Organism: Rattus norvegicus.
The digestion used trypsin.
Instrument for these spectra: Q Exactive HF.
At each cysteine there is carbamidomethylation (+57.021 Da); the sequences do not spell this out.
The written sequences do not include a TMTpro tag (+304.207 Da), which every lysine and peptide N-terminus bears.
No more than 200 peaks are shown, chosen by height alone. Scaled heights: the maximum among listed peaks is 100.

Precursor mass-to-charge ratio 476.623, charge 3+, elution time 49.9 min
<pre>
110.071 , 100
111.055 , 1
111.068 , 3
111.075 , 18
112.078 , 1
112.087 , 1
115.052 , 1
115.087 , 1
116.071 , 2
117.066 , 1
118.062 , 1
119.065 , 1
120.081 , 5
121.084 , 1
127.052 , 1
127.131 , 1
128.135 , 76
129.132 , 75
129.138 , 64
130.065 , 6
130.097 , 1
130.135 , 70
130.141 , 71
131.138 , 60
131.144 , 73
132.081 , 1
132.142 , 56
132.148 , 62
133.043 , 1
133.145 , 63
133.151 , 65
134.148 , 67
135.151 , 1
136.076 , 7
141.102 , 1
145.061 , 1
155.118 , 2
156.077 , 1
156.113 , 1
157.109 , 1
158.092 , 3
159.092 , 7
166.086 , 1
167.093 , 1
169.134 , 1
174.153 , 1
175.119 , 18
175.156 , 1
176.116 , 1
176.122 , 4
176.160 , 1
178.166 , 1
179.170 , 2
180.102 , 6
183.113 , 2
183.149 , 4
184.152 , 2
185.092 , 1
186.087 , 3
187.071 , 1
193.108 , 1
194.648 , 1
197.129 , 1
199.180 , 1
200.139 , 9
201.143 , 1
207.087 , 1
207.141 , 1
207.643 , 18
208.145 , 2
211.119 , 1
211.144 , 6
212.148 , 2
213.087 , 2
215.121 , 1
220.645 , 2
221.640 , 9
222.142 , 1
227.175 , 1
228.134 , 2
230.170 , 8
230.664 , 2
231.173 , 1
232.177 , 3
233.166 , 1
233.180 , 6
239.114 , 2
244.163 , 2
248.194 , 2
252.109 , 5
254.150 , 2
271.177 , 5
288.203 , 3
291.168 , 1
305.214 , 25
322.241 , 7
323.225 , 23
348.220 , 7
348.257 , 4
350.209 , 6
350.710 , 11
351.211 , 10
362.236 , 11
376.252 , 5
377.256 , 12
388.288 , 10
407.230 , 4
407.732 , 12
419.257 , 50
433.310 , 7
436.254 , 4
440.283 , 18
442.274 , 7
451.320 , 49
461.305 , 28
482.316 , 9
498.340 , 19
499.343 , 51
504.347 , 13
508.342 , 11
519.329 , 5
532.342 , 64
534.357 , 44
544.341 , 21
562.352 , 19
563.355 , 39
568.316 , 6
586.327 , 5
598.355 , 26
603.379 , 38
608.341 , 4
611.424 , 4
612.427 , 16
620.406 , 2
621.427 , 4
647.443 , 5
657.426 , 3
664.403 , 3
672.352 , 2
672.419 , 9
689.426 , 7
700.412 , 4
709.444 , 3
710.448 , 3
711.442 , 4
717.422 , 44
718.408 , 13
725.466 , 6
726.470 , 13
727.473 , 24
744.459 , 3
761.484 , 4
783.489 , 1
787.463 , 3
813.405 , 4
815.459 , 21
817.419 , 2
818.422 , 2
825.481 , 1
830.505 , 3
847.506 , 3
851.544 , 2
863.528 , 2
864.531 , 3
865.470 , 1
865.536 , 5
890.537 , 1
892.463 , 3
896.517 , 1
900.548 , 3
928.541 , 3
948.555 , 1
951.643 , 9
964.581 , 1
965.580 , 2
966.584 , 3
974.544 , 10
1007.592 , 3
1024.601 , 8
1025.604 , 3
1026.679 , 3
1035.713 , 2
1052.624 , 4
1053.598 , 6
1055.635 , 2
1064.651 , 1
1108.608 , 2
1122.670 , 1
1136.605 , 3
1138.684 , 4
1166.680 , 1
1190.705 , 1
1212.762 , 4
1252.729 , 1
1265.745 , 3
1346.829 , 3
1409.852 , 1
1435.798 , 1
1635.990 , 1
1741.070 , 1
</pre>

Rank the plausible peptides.
NIANIM[+15.9949]K (99%)

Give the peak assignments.
reporter 127.13
reporter 128.14
reporter 129.13
reporter 129.14
reporter 130.14
reporter 130.14
reporter 131.14
reporter 131.14
reporter 132.14
reporter 132.15
reporter 133.15
reporter 133.15
reporter 134.15
reporter 135.15
y2-NH3++ 291.17
cleaved tag 305.21
b1 419.26
y1-H2O 433.31
y1 451.32
a2 504.35
b2 532.34
y2-CH4SO 534.36
y2 598.36
b3 603.38
y3-CH4SO 647.44
a4 689.43
y3 711.44
b4 717.42
y4-CH4SO 761.48
y4 825.48
b5 830.51
y5 896.52
Looks chimeric with: GVTHNIPLLR, 3+, precursor 475.30. Ions: y1 175.12, y2 288.20, b2 461.31, y4 498.34, b3 562.35, y5 611.42, y6 725.47